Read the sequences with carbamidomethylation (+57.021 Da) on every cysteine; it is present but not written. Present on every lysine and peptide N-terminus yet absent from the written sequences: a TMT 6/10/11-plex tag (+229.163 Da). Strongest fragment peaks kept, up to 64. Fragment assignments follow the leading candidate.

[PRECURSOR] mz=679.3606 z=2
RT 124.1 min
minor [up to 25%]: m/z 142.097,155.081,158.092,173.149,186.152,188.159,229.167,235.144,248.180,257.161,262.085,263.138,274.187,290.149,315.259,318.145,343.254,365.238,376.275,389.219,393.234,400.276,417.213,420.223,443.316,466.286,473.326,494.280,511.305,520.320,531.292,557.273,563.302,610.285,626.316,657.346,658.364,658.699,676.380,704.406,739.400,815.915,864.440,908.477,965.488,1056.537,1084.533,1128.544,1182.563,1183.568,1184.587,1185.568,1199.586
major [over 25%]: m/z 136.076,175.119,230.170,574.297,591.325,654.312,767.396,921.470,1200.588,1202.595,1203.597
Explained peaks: y1 +R (175.119), y2 +V (274.187), y5 +PGY (591.325), y6 +L (704.406), y8 +TC (965.488), b1 +Y (393.234), b2 +T (494.280), b3 +C (654.312), b4 +L (767.396), b5 +P (864.440), b6 +G (921.470), b7 +Y (1084.533), y1-NH3 (158.092), y2-NH3 (257.161), y3-NH3 (420.223), y5-NH3 (574.297), a1 (365.238), a2 (466.286), a3 (626.316), a4 (739.400), a7 (1056.537), PG internal (155.081), YV-CO internal (235.144), TC internal (262.085), YV internal (263.138), PGY internal (318.145), PGYV internal (417.213), imm. Y (136.076), whole tag (230.170)
Sequences that fit:
1) YTCLPGYVR | 0.99
Modified residues: only the fixed ones
Matched intensity: 63%
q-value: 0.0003
From protein: C4b-binding protein alpha chain (C4BPA, P04003)
Species: Homo sapiens

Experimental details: Sampled organism(s): Homo sapiens. Proteogenomic study of lung adenocarcinoma in never-smokers lacking EGFR and ALK alterations, integrating genome, transcriptome and TMT-based proteome and phosphoproteome of tumors and adjacent normal tissue. Tumors were classified into proliferation, immune, angiogenesis and metabolism subgroups with distinct outcomes. Each run is one high-pH fraction of a TMT 10-plex set mixing several patients' samples. Experimental condition: material: lung tissue; clinical group: never-smoker lung adenocarcinoma without EGFR or ALK alteration; extract: tryptic peptides, high-pH reversed-phase fraction, global proteome; fraction: 5. The peptides result from digestion with trypsin. Fragment spectra were generated by HCD and measured on Q Exactive.